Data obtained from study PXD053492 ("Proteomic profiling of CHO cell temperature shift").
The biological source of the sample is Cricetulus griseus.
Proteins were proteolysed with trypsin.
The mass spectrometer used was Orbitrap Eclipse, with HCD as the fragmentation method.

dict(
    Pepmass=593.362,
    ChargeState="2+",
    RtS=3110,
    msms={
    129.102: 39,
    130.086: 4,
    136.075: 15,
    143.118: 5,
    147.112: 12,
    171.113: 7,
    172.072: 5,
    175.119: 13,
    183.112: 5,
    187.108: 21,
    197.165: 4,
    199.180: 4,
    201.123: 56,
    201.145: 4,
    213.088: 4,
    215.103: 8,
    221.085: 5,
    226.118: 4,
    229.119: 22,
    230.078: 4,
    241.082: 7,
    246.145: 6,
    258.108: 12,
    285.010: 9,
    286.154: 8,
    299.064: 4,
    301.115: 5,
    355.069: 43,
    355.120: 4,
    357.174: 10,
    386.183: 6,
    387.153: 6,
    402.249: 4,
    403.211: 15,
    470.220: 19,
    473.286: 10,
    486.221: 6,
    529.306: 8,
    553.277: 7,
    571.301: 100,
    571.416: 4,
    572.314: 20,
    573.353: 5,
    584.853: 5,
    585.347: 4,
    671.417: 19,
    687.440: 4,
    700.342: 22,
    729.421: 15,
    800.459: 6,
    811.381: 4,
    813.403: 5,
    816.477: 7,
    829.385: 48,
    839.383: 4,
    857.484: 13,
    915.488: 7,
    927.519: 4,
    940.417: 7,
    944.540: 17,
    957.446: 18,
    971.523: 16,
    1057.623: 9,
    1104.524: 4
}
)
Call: KIQEILSQVK - probable, 90%
Molecular formula: C53H96N14O16
Explained intensity: 14%
Measured neutral mass: 1184.709 Da
Labelled peaks:
| m/z | ion |
|---|---|
| 147.11 | y1+ +K |
| 687.44 | y6+ |
| 816.48 | y7+ +E |
| 944.54 | y8+ +Q |
| 1057.62 | y9+ +I |
| 529.31 | y9++ |
| 129.10 | y1-H2O+ |
| 130.09 | y1-NH3+ |
| 927.52 | y8-NH3+ |
| 584.85 | prec-NH3++ |
Another precursor seems to contribute: DLQEEPAPMR/2 at m/z 593.28, with y1+ 175.12, b2+ 229.12, b3+ 357.17, y3+ 403.21, y5+ 571.30, y6+ 700.34, y7+ 829.39, y8+ 957.45